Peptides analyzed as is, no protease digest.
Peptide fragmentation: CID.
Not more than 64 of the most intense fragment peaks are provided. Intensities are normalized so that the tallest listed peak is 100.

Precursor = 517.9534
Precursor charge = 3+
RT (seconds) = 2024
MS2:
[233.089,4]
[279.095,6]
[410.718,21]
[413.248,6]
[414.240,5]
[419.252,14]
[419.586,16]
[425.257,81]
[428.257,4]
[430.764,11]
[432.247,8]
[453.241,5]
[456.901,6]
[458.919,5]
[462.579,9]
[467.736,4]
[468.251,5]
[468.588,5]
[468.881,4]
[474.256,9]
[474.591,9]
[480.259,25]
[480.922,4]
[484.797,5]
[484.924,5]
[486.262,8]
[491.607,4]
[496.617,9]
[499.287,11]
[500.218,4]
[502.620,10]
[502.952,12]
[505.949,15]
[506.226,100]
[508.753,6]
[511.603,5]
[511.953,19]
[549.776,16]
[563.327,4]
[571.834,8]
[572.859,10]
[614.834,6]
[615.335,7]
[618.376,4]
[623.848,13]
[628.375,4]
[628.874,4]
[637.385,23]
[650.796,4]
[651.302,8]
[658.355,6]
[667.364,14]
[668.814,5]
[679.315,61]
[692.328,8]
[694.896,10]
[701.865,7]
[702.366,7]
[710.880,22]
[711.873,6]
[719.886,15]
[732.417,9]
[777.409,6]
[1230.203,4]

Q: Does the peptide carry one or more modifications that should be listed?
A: None.

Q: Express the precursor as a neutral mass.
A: 1550.838 Da [(m/z − 1.00728) × 3].

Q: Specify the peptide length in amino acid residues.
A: It contains 13 residues.

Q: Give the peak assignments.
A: y11³⁺ 425.257; y11²⁺ 637.385; b12²⁺ 710.880; b6²⁺ 410.718; prec-H2O³⁺ 511.953; b11²⁺ 667.364; y4 419.252; b10²⁺ 623.848; y8²⁺ 430.764; y12²⁺ 694.896; y10²⁺ 572.859; y7 732.417; b5 692.328; b12-NH3²⁺ 702.366; b10-NH3²⁺ 615.335; b12-H2O²⁺ 701.865; b10-H2O²⁺ 614.834; b2 279.095; b11-H2O²⁺ 658.355; y11-NH3²⁺ 628.874; b7²⁺ 467.736; y6 618.376; y11-H2O²⁺ 628.375

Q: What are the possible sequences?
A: YDERKKNAKISSL
Chance of being right: 99%